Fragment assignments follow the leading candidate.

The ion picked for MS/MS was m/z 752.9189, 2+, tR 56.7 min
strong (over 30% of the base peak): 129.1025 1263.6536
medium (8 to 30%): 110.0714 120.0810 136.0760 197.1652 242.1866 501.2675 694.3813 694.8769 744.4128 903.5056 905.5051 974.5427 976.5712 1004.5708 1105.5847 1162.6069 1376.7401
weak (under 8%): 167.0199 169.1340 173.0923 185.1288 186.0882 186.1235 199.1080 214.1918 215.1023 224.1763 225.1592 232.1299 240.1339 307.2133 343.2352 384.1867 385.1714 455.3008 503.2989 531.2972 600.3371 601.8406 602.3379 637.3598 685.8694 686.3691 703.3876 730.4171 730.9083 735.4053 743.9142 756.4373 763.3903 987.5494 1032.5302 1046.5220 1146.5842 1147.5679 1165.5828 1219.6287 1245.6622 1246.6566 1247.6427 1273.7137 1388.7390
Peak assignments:
y2 +NV	232.1299
y5 +PTA	501.2675
y6 +V	600.3371
y7 +R	756.4373
y8 +F	903.5056
y9 +A	974.5427
y10 +M	1105.5847
y11 +G	1162.6069
y12 +T	1263.6536
y13 +L	1376.7401
b2 +KL	242.1866
b3 +T	343.2352
b5 +GM	531.2972
b6 +A	602.3379
b8 +FR	905.5051
b9 +V	1004.5708
b11(2+) +PT	601.8406
b12 +A	1273.7137
b12(2+)	637.3598
b13(2+) +N	694.3813
y2-NH3	215.1023
b2-H2O	224.1763
b2-NH3	225.1592
b9-NH3	987.5494
b13-NH3(2+)	685.8694
a2	214.1918
a5	503.2989
p-H2O(2+)	743.9142
p-NH3(2+)	744.4128
internal TA	173.0923
internal AN	186.0882
internal PT	199.1080
internal PTAN	384.1867
Imm-F	120.0810
b13-NH3(2+) 13C	686.3691
Candidate: KLTGMAFRVPTANV
Assignment confidence: 99%
Chemical formula: C67H113N19O18S
Error: +0.1 ppm
Share of listed intensity explained: 58%
Bonds covered: 12 of 13
Taxon: Homo sapiens
Precursor neutral mass: 1503.823 Da
Order not fixed by the main ion series: P10-T11

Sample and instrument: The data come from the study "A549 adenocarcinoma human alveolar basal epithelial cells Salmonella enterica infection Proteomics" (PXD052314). Organisms in this study: Escherichia coli and Homo sapiens. Prep note: protease digestion skipped. Note that the data were acquired on Orbitrap Exploris 480 with HCD fragmentation.